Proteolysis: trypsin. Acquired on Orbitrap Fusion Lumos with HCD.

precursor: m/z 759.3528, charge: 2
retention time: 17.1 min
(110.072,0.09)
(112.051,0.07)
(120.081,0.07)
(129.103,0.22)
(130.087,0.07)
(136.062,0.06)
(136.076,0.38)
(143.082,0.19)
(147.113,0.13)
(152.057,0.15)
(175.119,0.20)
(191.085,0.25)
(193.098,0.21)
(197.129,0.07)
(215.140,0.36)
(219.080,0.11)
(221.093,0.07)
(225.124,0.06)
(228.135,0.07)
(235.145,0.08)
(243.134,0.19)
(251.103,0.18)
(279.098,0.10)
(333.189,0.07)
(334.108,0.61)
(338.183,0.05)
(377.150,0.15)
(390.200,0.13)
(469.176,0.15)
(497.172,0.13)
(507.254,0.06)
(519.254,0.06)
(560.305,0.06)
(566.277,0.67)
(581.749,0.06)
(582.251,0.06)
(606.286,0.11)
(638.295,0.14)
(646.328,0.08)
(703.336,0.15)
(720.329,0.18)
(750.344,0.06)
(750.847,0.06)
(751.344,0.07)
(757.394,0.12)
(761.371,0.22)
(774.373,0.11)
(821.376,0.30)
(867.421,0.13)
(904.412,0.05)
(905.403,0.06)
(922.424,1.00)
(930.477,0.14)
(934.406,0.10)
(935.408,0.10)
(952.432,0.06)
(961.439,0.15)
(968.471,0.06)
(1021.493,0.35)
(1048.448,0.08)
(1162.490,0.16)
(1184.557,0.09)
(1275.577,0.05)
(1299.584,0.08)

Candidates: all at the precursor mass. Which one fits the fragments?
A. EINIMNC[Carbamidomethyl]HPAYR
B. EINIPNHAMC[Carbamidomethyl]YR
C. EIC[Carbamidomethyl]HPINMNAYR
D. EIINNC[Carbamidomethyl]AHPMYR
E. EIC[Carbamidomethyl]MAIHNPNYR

Choose D, EIINNC[Carbamidomethyl]AHPMYR. In terms of matched b and y ions, the counts are 6 for A, 6 for B, 5 for C, 13 for D and 5 for E.

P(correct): 99%
Assigned peaks:
175.119  y1
338.183  y2
566.277  y4
703.336  y5
774.373  y6
934.406  y7
1048.448  y8
1162.490  y9
581.749  y9^2
1275.577  y10
638.295  y10^2
243.134  b2
952.432  b8
225.124  b2-H2O
935.408  b8-NH3
582.251  b10-NH3^2
215.140  a2
750.344  parent-H2O^2
750.847  parent-NH3^2
110.072  immonium H
136.076  immonium Y
751.344  parent-NH3^2 13C
Further peaks fit a co-eluting peptide: SMDYVTTNSGEASR, charge 2, m/z 759.33; its peaks: b2 219.080, y3 333.189, b3 334.108, b4 497.172, y5 519.254, y6 606.286, y7 720.329, y8 821.376, y9 922.424, y10 1021.493, y11 1184.557, y12 1299.584